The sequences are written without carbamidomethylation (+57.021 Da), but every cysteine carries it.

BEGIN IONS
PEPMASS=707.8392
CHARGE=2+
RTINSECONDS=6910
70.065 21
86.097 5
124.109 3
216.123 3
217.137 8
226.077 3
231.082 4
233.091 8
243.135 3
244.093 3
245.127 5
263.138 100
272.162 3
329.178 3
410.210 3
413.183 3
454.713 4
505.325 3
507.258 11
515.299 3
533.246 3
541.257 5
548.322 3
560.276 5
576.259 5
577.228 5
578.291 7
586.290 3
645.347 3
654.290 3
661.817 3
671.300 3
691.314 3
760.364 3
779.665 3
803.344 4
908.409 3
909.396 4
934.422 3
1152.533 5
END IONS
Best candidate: MTTNEIFAPFPF
Chance of being right: 99%
Formula: C68H95N13O18S
Theoretical neutral mass: 1413.6639 Da
Mass error: -0.0 ppm
Share of listed intensity explained: 66%
Bonds covered: 6 of 11
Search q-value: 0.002
Termini: one end was not made by the enzyme
Peaks accounted for: immonium P 70.07, immonium L/I 86.10, b2 233.09, int EI 243.14, int NE 244.09, y2-H2O 245.13, y2 263.14, y3 410.21, y4 507.26, b5 577.23, y5 578.29, b8 908.41, b10 1152.53

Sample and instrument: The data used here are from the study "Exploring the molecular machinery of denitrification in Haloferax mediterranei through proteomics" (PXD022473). The material is from Haloferax mediterranei ATCC 33500. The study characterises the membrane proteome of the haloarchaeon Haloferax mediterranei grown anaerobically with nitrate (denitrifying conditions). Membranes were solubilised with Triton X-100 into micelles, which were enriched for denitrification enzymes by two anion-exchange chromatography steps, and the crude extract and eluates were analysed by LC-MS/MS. Conditions of this sample: strain: R-4 (ATCC 33500); material: membrane fraction (detergent micelles); genotype: wild type; treatment: anaerobic with 50 mM nitrate (denitrifying); time: 6 days anaerobic incubation; medium: 20% salt water with 0.5% yeast extract; extract: Triton X-100 solubilised membrane proteins; method: reversed-phase peptide LC, positive ESI QTOF, Auto MS/MS. For digestion, trypsin was used. The method of fragmentation was CID.